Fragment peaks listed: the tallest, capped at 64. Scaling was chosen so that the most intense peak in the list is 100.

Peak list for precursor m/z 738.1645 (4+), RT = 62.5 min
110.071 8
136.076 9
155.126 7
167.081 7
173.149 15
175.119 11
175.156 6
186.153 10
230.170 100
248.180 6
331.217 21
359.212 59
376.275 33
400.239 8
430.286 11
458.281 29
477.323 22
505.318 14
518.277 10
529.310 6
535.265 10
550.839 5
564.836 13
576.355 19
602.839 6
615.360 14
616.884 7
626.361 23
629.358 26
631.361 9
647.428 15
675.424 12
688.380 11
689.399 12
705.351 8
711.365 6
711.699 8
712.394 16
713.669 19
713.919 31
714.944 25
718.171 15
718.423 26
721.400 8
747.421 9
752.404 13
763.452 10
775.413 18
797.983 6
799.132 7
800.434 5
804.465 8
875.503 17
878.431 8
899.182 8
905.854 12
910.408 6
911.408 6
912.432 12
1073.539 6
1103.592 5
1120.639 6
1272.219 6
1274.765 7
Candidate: [+229.1629]-EVPSK[+229.1629]EEPS[+79.9663]PVK[+229.1629]AEVAEK[+229.1629]
Confidence: 0.99
Backbone bonds with an ion: 12 of 17
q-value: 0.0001
Source protein: Microtubule-associated protein 1B (MAP1B, P46821)
Residues: 606-623
Taxon: Homo sapiens
Interpreted peaks: 376.275 y1, 505.318 y2, 576.355 y3, 675.424 y4, 804.465 y5, 875.503 y6, 616.884 y7(2+), 714.944 y9(2+), 359.212 b1, 458.281 b2, 564.836 b6(2+), 629.358 b7(2+), 797.983 y11-98(2+), 712.394 b9-98(2+), 331.217 a1, 430.286 a2, 713.669 prec-98(4+), 800.434 internal PSK[+229.1629]EE, 230.170 tag ion, 713.919 prec-98(4+) isotope

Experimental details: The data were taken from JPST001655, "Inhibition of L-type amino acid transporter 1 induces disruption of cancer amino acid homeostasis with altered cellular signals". Organism of origin: Homo sapiens. Experimental condition: material: biliary tract cancer cells; strain: KKU-100; time: 15 min; extract: Fe(III)-IMAC phosphopeptide enrichment. Enzyme: trypsin. MS used: Q Exactive.